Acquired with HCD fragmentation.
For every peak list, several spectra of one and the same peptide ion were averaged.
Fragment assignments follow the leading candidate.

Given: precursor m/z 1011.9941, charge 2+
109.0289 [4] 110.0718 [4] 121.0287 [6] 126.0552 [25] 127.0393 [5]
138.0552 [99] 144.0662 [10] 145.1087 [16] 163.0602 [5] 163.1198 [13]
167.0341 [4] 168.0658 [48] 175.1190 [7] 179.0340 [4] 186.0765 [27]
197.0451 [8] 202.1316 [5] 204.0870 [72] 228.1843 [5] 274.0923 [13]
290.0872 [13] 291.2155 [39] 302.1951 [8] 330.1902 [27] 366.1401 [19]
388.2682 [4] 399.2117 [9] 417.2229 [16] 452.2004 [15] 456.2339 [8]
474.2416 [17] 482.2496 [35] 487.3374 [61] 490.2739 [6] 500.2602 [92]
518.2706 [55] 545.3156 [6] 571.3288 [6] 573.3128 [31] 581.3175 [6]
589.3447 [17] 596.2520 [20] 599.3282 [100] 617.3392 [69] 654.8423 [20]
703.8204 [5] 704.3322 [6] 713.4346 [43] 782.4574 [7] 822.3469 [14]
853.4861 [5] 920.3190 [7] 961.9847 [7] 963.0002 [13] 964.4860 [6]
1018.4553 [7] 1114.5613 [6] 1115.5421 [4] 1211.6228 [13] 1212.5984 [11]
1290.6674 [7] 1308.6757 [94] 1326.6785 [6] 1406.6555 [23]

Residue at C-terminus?
Lysine (K)

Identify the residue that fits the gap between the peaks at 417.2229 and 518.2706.
Observed difference: 101.0477. Matching residue: threonine (T). Residue mass: 101.0477.

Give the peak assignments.
b5-H2O	599.3282
y11-H3PO4	1308.6757
b4-H2O	500.2602
b5	617.3392
y3	487.3374
b4	518.2706
y5	713.4346
y1	291.2155
b2	330.1902
y11	1406.6555
y11-H3PO4++	654.8423
a5	589.3447
b3	417.2229
cleaved tag	145.1087
precursor-H3PO4++	963.0002
y10-H3PO4	1211.6228
b3-H2O	399.2117
a2	302.1951
y6-H3PO4	782.4574
y9-H3PO4	1114.5613
a4	490.2739
y7-H3PO4	853.4861
b1	202.1316

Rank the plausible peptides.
{"(itraq4)-GQSTVPPC(cam)TAS(ph)PEPVK(itraq4)": "confident"}

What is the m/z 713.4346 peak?
Ion y5 is the peak at m/z 713.4346: the last 5 residues (PEPVK), charge 1+.

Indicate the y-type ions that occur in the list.
y1, y3, y5 and y11.

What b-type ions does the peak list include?
b1, b2, b3, b4 and b5.